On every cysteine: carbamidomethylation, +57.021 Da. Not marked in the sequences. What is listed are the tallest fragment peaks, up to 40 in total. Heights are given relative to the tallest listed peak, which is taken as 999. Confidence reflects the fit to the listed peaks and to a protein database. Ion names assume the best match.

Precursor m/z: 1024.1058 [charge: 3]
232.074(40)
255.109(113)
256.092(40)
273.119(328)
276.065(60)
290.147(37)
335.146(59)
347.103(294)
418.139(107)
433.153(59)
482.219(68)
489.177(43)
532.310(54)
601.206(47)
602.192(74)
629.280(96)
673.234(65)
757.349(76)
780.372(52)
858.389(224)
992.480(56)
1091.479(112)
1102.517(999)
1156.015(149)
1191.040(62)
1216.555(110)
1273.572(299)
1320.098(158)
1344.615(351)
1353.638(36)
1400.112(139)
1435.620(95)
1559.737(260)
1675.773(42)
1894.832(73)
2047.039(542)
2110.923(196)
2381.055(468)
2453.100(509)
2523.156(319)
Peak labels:
- 232.07: int. AC
- 255.11: b_3-H2O
- 256.09: b_3-NH3
- 273.12: b_3
- 276.07: int. CD
- 335.15: y_2
- 347.10: int. ACD
- 418.14: int. ACDA
- 433.15: b_4
- 482.22: y_3
- 601.21: b_6-H2O
- 602.19: b_6-NH3
- 629.28: y_4
- 673.23: b_7-NH3
- 757.35: y_5
- 780.37: y_13^2+
- 858.39: y_6
- 1091.48: y_19^2+
- 1102.52: y_8
- 1191.04: y_21^2+
- 1216.56: y_9
- 1273.57: y_10
- 1344.62: y_11
- 1559.74: y_13
- 1894.83: y_16
- 2110.92: y_18
- 2381.06: y_21
- 2523.16: y_23
Top hit: NSACDAAAQASEGYDSKAGNPFTQFFCR
Estimated confidence: 99%
PTMs: only the fixed ones
Chemical formula: C129H188N38O46S2
Error: -0.8 ppm
Intensity explained: 73%
Cleavages seen: 17 of 27
Protein match: Putative iron-containing alcohol dehydrogenase (NVIE_027580, A0A060HPH1)
Location: 157-184
Protein's organism: Nitrososphaera viennensis
Residues the ladder does not order: N1-A3, A8-Q9, S11-E12, G13-D15, S16-K17, P21-F22, C27-R28

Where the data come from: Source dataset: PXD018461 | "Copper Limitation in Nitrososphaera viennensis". The sample originates from Nitrososphaera viennensis EN76. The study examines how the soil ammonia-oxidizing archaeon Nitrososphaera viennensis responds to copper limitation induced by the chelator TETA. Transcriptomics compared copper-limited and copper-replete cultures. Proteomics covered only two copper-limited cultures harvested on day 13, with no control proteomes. Sample details: strain: EN76; material: cells; treatment: copper limitation (TETA chelator); time: 13 days; extract: TRIzol protein extract. Digestion protease: trypsin. Spectra were acquired on Q Exactive Plus. Processing: isotope clusters collapsed and converted to charge 1; other peaks left as measured.